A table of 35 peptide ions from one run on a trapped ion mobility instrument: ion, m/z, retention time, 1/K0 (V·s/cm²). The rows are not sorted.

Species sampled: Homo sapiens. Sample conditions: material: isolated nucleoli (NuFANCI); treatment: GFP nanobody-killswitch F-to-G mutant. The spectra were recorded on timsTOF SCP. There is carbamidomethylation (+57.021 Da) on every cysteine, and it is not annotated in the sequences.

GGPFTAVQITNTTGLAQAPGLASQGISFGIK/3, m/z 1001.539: 56.4 min, 1/K0 1.090
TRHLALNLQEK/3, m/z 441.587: 19.7 min, 1/K0 0.743
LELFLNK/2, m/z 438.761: 38.0 min, 1/K0 0.773
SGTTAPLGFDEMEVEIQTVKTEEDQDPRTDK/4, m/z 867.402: 45.7 min, 1/K0 0.997
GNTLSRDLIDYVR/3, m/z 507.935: 37.7 min, 1/K0 0.813
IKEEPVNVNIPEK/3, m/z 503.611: 26.0 min, 1/K0 0.794
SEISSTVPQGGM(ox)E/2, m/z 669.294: 20.1 min, 1/K0 0.916
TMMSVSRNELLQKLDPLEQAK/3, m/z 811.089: 44.5 min, 1/K0 1.046
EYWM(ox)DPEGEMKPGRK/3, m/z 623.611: 23.5 min, 1/K0 0.802
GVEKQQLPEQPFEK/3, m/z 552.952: 24.5 min, 1/K0 0.781
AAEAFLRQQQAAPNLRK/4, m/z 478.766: 23.3 min, 1/K0 0.780
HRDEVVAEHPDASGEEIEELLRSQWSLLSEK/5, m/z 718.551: 53.7 min, 1/K0 0.985
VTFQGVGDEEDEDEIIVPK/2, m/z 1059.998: 40.7 min, 1/K0 1.193
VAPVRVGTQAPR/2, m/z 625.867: 16.4 min, 1/K0 0.997
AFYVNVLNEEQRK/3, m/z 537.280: 33.9 min, 1/K0 0.808
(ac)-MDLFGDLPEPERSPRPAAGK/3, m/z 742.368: 47.2 min, 1/K0 0.944
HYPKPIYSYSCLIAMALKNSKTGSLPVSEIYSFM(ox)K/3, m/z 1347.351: 62.3 min, 1/K0 1.310
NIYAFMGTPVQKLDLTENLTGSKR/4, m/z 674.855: 47.4 min, 1/K0 0.903
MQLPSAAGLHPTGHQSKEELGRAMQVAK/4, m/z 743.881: 30.1 min, 1/K0 0.992
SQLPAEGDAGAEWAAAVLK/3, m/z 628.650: 47.1 min, 1/K0 0.912
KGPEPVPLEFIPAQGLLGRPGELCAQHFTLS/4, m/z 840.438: 56.6 min, 1/K0 1.054
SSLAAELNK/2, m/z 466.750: 21.2 min, 1/K0 0.782
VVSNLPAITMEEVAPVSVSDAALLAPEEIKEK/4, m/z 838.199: 57.7 min, 1/K0 1.059
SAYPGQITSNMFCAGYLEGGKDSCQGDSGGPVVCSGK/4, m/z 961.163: 42.2 min, 1/K0 1.115
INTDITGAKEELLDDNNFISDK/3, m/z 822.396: 41.5 min, 1/K0 0.970
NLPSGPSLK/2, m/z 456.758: 22.8 min, 1/K0 0.785
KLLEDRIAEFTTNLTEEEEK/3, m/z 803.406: 42.8 min, 1/K0 0.974
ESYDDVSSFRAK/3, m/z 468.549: 21.1 min, 1/K0 0.772
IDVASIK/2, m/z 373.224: 22.8 min, 1/K0 0.713
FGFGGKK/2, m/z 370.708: 15.3 min, 1/K0 0.719
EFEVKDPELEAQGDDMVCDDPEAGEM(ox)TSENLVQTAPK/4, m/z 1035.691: 40.1 min, 1/K0 1.112
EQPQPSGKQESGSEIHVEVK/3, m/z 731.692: 17.7 min, 1/K0 0.975
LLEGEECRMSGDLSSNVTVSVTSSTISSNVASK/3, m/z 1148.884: 40.1 min, 1/K0 1.184
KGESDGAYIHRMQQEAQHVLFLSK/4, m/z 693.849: 41.8 min, 1/K0 0.915
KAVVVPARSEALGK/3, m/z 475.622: 16.8 min, 1/K0 0.812